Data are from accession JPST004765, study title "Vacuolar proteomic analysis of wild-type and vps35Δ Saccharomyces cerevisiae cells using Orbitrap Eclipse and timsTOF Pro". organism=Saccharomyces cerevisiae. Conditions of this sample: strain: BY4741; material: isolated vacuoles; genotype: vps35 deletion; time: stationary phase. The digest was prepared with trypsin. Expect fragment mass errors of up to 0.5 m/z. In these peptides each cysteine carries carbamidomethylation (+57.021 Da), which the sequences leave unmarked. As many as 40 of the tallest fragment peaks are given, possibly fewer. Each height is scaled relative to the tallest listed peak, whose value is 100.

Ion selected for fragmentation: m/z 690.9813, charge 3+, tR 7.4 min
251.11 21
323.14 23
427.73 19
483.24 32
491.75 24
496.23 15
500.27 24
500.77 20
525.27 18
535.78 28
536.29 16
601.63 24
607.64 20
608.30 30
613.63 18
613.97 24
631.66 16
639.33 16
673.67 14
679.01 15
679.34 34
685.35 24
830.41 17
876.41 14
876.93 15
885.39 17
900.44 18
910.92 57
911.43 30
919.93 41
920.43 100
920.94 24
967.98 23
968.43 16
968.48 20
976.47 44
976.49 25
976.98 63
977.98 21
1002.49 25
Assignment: KEEQQNNQATAGEHDASIT [very likely, 90%]
Mods: none
Chemical formula: C82H131N27O36
From protein: Serine/threonine-protein kinase YPK1 (YPK1, P12688)
Location: 30-48
Cleavage: one end was not made by the enzyme
Fragment ions: y(9) 900.44 | b(8) 2+ 500.27 | b(9) 2+ 535.78 | b(16) 2+ 876.41 | b(17) 2+ 919.93 | b(18) 2+ 976.47 | b(17)-H2O 2+ 910.92 | precursor-H2O 3+ 685.35